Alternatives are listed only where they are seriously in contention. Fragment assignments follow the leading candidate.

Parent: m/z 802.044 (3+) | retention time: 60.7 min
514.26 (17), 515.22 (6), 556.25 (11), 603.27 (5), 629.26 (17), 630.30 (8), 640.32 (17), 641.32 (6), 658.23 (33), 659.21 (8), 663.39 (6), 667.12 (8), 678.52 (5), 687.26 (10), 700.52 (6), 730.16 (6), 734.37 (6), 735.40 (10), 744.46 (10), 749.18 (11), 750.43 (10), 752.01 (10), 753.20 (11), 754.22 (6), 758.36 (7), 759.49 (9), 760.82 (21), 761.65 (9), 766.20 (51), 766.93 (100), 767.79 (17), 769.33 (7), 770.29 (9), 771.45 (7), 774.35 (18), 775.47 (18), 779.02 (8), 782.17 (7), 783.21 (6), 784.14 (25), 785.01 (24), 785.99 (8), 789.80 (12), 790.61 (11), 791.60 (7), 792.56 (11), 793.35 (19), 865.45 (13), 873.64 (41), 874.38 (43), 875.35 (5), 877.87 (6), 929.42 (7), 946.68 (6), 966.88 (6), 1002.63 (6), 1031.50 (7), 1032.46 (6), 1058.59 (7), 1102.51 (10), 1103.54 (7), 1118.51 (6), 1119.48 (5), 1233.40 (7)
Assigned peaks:
ion	m/z
y4+	514.26
y5+ +D	629.26
y6+ +E	758.36
y9+ +NAD	1058.59
y12++ +ADE	687.26
y15++ +PYL	874.38
b7+	658.23
b10+ +PYL	1031.50
b15++	766.20
b7-H2O+	640.32
b11+ or y20++	1102.51
y4+ isotope	515.22
y5+ isotope	630.30
b7-H2O+ isotope	641.32
b7+ isotope	659.21
Suggested sequence: VTGTAEVPYLADENADEDPELR
Confidence: 90%
Alternative assignments: none found
Molecular formula: C102H158N26O41; Matched intensity: 29%; Bonds covered: 7 of 21; Precursor neutral mass: 2403.110 Da; Stretches of unproven order: V1-V7, P8-L10, A11-E13, N14-A15, P19-R22

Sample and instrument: Proteins were digested with trypsin. Ions fragmented via CID. The fragment scans are low resolution (about ±0.5 m/z).